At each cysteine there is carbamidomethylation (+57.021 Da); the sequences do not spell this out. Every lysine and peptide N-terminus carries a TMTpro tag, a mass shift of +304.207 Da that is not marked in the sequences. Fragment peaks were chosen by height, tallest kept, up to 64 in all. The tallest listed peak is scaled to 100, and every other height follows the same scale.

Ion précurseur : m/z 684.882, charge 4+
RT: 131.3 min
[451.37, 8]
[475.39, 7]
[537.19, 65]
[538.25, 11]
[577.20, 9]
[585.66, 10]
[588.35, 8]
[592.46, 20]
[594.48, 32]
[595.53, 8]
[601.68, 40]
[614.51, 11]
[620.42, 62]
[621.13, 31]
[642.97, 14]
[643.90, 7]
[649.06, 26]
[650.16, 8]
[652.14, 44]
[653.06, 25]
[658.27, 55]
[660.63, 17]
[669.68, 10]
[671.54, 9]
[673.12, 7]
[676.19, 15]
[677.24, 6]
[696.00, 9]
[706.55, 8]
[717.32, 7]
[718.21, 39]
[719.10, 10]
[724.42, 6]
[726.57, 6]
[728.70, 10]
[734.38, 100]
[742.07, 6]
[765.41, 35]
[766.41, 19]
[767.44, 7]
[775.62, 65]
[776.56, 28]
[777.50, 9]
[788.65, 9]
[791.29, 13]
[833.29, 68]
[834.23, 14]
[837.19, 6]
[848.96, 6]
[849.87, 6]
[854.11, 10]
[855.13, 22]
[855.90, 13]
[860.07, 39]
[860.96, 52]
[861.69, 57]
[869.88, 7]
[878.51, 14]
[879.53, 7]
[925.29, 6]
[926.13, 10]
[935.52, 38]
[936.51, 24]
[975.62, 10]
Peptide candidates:
1) AVLTVVKDDDHGILDQFSR (0.99)
Modified residues: only the fixed ones
Chemical formula: C109[13C]14H200N28[15N]4O37
Intensity explained: 56%
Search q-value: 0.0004
Protein match: PALM2-AKAP2 fusion protein (PALM2AKAP2, Q9Y2D5)
Organism: Homo sapiens
Matched peaks:
[451.37, 8] (unknown)
[475.39, 7] (b2)
[537.19, 65] (y4)
[538.25, 11] (y4 13C)
[577.20, 9] (unknown)
[585.66, 10] (unknown)
[588.35, 8] (b3)
[592.46, 20] (unknown)
[594.48, 32] (y10^2)
[595.53, 8] (unknown)
[601.68, 40] (b11^3)
[614.51, 11] (unknown)
[620.42, 62] (b12^3)
[621.13, 31] (unknown)
[642.97, 14] (unknown)
[643.90, 7] (unknown)
[649.06, 26] (unknown)
[650.16, 8] (unknown)
[652.14, 44] (y5 or y11^2)
[653.06, 25] (unknown)
[658.27, 55] (b13^3)
[660.63, 17] (b7^2)
[669.68, 10] (unknown)
[671.54, 9] (unknown)
[673.12, 7] (unknown)
[676.19, 15] (unknown)
[677.24, 6] (unknown)
[696.00, 9] (b14^3)
[706.55, 8] (unknown)
[717.32, 7] (unknown)
[718.21, 39] (b8^2)
[719.10, 10] (unknown)
[724.42, 6] (unknown)
[726.57, 6] (unknown)
[728.70, 10] (unknown)
[734.38, 100] (b15^3)
[742.07, 6] (unknown)
[765.41, 35] (y6)
[766.41, 19] (y6 13C)
[767.44, 7] (unknown)
[775.62, 65] (b9^2)
[776.56, 28] (unknown)
[777.50, 9] (unknown)
[788.65, 9] (b5)
[791.29, 13] (unknown)
[833.29, 68] (b10^2)
[834.23, 14] (unknown)
[837.19, 6] (unknown)
[848.96, 6] (unknown)
[849.87, 6] (unknown)
[854.11, 10] (unknown)
[855.13, 22] (unknown)
[855.90, 13] (unknown)
[860.07, 39] (unknown)
[860.96, 52] (unknown)
[861.69, 57] (unknown)
[869.88, 7] (unknown)
[878.51, 14] (y7)
[879.53, 7] (y7 13C)
[925.29, 6] (unknown)
[926.13, 10] (unknown)
[935.52, 38] (y8)
[936.51, 24] (y8 13C)
[975.62, 10] (unknown)

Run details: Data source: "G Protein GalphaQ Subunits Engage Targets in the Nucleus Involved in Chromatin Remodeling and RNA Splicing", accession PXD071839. The biological source of the sample is Homo sapiens. The sample: strain: HEK293A; material: cells; extract: streptavidin pulldown of biotinylated proteins; multiplexed conditions: Galphaq(Q209L)-TurboID, Galphaq(wild type)-TurboID, TurboID-CaaX control. The digesting enzyme was trypsin. Instrument used: Orbitrap Fusion. Fragmentation used: CID. Fragments were measured at unit resolution, so match them within 0.5 m/z.